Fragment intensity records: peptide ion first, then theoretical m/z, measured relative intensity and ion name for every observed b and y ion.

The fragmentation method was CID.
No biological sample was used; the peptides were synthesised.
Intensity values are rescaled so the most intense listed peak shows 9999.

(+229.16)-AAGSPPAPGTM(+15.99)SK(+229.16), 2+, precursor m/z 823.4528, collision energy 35
516.298,9999 "b4"
1130.608,8900 "y9"
565.807,7402 "y9++"
781.441,6401 "b7"
865.465,5400 "y6"
517.281,2199 "y8++"
1033.555,2099 "y8"
429.266,1800 "b3"
463.308,1700 "y2"
710.403,1300 "b6"
376.276,1000 "y1"
372.244,900 "b2"
301.207,800 "b1"
433.236,700 "y6++"
1270.630,600 "b12"
1217.640,500 "y10"
613.351,400 "b5"
1183.598,400 "b11"
609.323,300 "y10++"
637.834,300 "y11++"
768.412,300 "y5"
1345.698,300 "y12"

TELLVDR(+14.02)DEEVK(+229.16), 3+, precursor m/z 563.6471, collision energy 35
729.922,9999 "y10++"
673.380,4899 "y9++"
376.276,4199 "y1"
543.277,3899 "b9++"
616.838,3701 "y8++"
657.333,3100 "b11++"
607.799,2800 "b10++"
475.344,2700 "y2"
231.098,1999 "b2"
344.182,1500 "b3"
604.387,1300 "y3"
457.266,1200 "b4"
509.790,900 "y6++"
478.756,500 "b8++"
671.361,500 "b6"
567.304,400 "y7++"
733.429,400 "y4"
302.697,300 "y3++"
841.478,300 "b7"
1214.590,300 "b10"
367.218,200 "y4++"
421.243,200 "b7++"
424.732,200 "y5++"
556.334,200 "b5"
956.505,200 "b8"
1085.547,200 "b9"
794.443,100 "y11++"
848.456,100 "y5"

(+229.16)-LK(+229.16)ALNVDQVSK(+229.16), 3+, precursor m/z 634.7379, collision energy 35
606.889,9999 "b7++"
670.919,4699 "b8++"
499.842,3401 "b5++"
463.308,3000 "y2"
690.435,2400 "y4"
720.453,2400 "b9++"
549.376,2199 "b6++"
562.376,1600 "y3"
805.462,1500 "y5"
442.820,1100 "b4++"
376.276,700 "y1"
386.278,700 "b3++"
780.480,500 "y10++"
763.969,400 "b10++"
904.530,400 "y6"
1018.573,400 "y7"
343.254,300 "b1"
350.760,300 "b2++"
700.512,200 "b2"
998.676,200 "b5"
771.549,100 "b3"
884.633,100 "b4"
1212.772,100 "b7"

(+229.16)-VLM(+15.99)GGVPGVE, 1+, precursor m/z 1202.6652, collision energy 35
802.469,9999 "b6"
1055.612,3300 "b9"
703.401,1899 "b5"
442.323,500 "b2"
956.544,500 "b8"
589.358,400 "b3"
401.203,300 "y4"
646.380,300 "b4"
874.434,200 "y9"
899.522,100 "b7"

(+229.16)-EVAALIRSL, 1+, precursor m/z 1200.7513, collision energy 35
1069.657,9999 "b8"
842.546,6801 "y8"
713.440,6098 "b5"
600.355,4399 "b4"
826.524,4199 "b6"
982.625,3200 "b7"
529.318,2199 "b3"
458.281,1100 "b2"
488.319,1000 "y4"
359.213,600 "b1"
601.403,400 "y5"
672.440,400 "y6"
743.477,400 "y7"
375.235,100 "y3"

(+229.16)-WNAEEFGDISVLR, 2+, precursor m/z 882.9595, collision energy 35
587.388,9999 "y5"
1178.532,9701 "b8"
859.415,3601 "b5"
1349.670,2600 "y12"
730.372,2500 "b4"
906.504,2099 "y8"
1035.547,2099 "y9"
530.292,1600 "b2"
1235.627,1400 "y11"
759.436,1300 "y7"
1006.483,1300 "b6"
1164.589,1300 "y10"
601.330,1200 "b3"
416.250,1000 "b1"
1590.800,1000 "b12"
702.414,900 "y6"
1291.616,900 "b9"
1063.505,600 "b7"
474.303,400 "y4"
1378.648,400 "b10"
1477.716,300 "b11"
288.203,200 "y2"
387.271,200 "y3"
618.317,200 "y11++"
453.756,100 "y8++"
675.338,100 "y12++"